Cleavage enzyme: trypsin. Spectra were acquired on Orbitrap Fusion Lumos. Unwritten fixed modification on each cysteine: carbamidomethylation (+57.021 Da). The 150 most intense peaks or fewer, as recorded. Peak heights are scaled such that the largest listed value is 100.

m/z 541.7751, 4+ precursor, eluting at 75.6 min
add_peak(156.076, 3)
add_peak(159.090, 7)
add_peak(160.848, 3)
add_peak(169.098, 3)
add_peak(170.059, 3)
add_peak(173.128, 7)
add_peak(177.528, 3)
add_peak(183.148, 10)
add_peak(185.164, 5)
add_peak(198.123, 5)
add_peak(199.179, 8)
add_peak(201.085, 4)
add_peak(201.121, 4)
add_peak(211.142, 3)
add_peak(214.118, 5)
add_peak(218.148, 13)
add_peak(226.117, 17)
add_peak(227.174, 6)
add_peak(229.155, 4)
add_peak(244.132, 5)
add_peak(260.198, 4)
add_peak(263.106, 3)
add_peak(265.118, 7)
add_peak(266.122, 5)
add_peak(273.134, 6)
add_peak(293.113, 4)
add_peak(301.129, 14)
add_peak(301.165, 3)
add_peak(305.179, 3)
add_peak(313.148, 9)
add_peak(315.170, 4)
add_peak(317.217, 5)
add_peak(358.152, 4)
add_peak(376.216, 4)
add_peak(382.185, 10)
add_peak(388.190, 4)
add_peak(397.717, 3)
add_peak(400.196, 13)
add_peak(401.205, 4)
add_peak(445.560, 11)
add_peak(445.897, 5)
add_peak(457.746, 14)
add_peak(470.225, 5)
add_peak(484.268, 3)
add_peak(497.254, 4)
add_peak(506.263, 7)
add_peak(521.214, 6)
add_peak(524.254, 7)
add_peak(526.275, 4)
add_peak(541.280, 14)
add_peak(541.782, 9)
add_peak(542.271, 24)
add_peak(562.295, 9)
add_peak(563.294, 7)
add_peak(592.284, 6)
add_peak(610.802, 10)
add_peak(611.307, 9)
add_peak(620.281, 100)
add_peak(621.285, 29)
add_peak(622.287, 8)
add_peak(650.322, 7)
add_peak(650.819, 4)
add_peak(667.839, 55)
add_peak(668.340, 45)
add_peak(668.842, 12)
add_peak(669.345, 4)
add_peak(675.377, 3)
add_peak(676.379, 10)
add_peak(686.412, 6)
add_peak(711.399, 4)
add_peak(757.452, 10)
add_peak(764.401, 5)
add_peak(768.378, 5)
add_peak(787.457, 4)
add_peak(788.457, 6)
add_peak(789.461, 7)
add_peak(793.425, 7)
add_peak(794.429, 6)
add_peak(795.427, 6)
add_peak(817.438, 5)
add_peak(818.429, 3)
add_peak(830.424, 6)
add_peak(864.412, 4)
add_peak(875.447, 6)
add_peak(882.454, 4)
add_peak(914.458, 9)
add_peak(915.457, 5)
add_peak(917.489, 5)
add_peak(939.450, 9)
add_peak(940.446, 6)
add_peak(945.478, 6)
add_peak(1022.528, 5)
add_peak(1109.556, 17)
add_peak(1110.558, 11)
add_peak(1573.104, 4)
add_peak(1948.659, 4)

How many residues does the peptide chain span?
Number of residues: 18.

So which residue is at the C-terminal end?
Lysine, K.

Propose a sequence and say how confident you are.
* HYVYGPLPQSFDKEWVAK: 99%

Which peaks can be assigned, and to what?
159.090: imm W
183.148: PL-CO internal
198.123: PQ-CO internal
201.121: y2-NH3
211.142: PL internal
218.148: y2
226.117: PQ internal
273.134: a2
301.129: b2
313.148: PQS internal
317.217: y3
382.185: b3-H2O
400.196: b3
445.560: y11³⁺
445.897: y11³⁺ isotope
592.284: a5
610.802: y10-NH3²⁺
611.307: y10-NH3²⁺ isotope
620.281: b5
621.285: b5 isotope
622.287: b5 2nd isotope
667.839: y11²⁺
668.340: y11²⁺ isotope
668.842: y11²⁺ 2nd isotope
669.345: y11²⁺ 3rd isotope
764.401: y13-NH3²⁺
830.424: b7
875.447: y7
1022.528: y8
1109.556: y9
1110.558: y9 isotope
Likely co-fragmented peptide: EYILWAASK [z=2] - b2 293.113, y3 305.179, y4 376.216, y5 562.295, y6 675.377